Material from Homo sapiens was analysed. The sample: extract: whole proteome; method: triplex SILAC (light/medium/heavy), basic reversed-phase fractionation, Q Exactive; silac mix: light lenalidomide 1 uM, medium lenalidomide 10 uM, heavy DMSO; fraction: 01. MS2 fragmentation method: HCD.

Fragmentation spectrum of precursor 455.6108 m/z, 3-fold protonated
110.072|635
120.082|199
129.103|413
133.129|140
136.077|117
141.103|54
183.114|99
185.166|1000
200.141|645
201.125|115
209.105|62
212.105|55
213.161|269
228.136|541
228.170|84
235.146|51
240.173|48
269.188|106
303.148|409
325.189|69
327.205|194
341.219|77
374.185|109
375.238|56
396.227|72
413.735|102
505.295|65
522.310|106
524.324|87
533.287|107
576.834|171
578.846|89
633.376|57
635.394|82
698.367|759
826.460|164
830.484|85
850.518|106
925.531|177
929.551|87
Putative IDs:
1. VLNIVKPNIAHF (99%)
Formula: C65H105N17O15
Mass error: +9.5 ppm
Intensity explained: 76%
Cleavages seen: 8 of 11
Protein: Phosphatidate cytidylyltransferase, mitochondrial (TAMM41, Q96BW9)
Residues: 201-212
Taxon: Homo sapiens
Measured neutral mass: 1363.811 Da
Stretches of unproven order: P7-I9, H11-F12
What each peak is:
y2: 303.148
y3: 374.185
y6: 698.367
y7: 826.460
y7 2+: 413.735
y8: 925.531
y10 2+: 576.834
y11 2+: 633.376
b2: 213.161
b3: 327.205
a2: 185.166
int LN-CO: 200.141
int AH: 209.105
int PN: 212.105
int LN: 228.136
int VK: 228.170
int PNI: 325.189
int LNI: 341.219
int PNIA: 396.227
int PNIAH: 533.287
H immonium: 110.072
F immonium: 120.082